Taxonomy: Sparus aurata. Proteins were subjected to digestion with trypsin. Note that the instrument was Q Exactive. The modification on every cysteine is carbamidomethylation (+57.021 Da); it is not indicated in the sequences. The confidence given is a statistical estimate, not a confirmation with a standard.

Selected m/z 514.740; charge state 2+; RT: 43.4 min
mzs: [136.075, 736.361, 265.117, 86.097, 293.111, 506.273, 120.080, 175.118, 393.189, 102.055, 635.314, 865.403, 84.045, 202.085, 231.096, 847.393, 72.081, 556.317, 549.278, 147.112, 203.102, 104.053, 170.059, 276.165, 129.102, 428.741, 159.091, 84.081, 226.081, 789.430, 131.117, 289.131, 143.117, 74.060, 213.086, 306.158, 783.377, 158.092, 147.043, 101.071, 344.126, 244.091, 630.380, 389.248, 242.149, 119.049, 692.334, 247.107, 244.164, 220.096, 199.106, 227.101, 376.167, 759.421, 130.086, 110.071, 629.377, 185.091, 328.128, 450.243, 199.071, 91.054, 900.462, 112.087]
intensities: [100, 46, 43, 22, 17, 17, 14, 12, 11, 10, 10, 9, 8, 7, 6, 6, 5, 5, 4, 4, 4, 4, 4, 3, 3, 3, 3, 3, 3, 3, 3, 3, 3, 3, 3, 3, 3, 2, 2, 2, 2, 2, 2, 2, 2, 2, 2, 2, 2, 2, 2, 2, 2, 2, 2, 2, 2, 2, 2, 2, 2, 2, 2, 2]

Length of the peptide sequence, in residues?
The peptide is 8 residues long.

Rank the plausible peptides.
* YETELSMR - near certain

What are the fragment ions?
74.06 = imm(T), 84.05 = imm(E-H2O), 86.10 = imm(L/I), 102.06 = imm(E), 104.05 = imm(M), 112.09 = imm(R-NH3), 136.08 = imm(Y), 158.09 = y1-NH3, 175.12 = y1, 203.10 = internal ET-CO, 213.09 = internal ET-H2O, 231.10 = internal ET, 265.12 = a2, 289.13 = y2-NH3, 293.11 = b2, 306.16 = y2, 393.19 = y3, 506.27 = y4, 635.31 = y5, 736.36 = y6, 847.39 = y7-H2O, 865.40 = y7

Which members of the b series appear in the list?
b2.

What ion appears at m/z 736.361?
For m/z 736.361, the assignment is y6: the last 6 residues (TELSMR), charge 1+.

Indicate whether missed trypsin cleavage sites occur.
Count: 0.